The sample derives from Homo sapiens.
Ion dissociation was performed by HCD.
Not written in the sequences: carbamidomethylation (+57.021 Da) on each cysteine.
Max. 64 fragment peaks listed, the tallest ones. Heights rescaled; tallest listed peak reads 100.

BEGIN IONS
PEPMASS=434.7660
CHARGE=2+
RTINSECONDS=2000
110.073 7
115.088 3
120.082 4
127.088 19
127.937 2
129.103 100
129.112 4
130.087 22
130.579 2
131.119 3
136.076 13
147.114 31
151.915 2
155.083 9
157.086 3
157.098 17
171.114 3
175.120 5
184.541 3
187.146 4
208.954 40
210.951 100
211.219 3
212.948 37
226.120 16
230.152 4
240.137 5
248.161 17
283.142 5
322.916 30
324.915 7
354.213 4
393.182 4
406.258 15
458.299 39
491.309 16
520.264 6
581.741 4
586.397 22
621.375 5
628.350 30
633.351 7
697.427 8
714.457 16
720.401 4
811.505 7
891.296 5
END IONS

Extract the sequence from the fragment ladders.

The precursor sits at m/z 434.7660 with charge 2+, so the neutral mass is 867.517 Da.

y fragments, read from the C-terminus, starting with one water and one proton (19.018):
y1 147.114: +128.096 = K
y2 248.161: +101.047 = T
y4 458.299: +210.138 = a gap that could be L/I + P
y5 586.397: +128.098 = K
y6 714.457: +128.060 = Q
y7 811.505: +97.048 = P
Delta mass, final y ion to intact peptide (MH+): 57.02 = G

b ions read from the N-terminal end; the starting point is a proton (1.007):
b2 155.083: +154.076 = a gap that could be G + P
b3 283.142: +128.059 = Q
b 621.375: +338.233 = a stretch of undetermined residues
Taking water and the last b ion from MH+ leaves 229.14 = a gap that could be K + T

What the steps support is GPQK{210.138}TK; they leave the rest open.

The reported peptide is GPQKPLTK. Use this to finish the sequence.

Gap 210.138 -> PL (210.137)
The peptide's calculated mass is 867.518 Da.

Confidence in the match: 0.99
Interpreted peaks: 147.114 [y1+], 248.161 [y2+], 458.299 [y4+], 586.397 [y5+], 714.457 [y6+], 811.505 [y7+], 406.258 [y7++], 155.083 [b2+], 283.142 [b3+], 621.375 [b6+], 129.103 [y1-H2O+], 130.087 [y1-NH3+], 230.152 [y2-H2O+], 697.427 [y6-NH3+], 127.088 [a2+], 354.213 [internal PQK]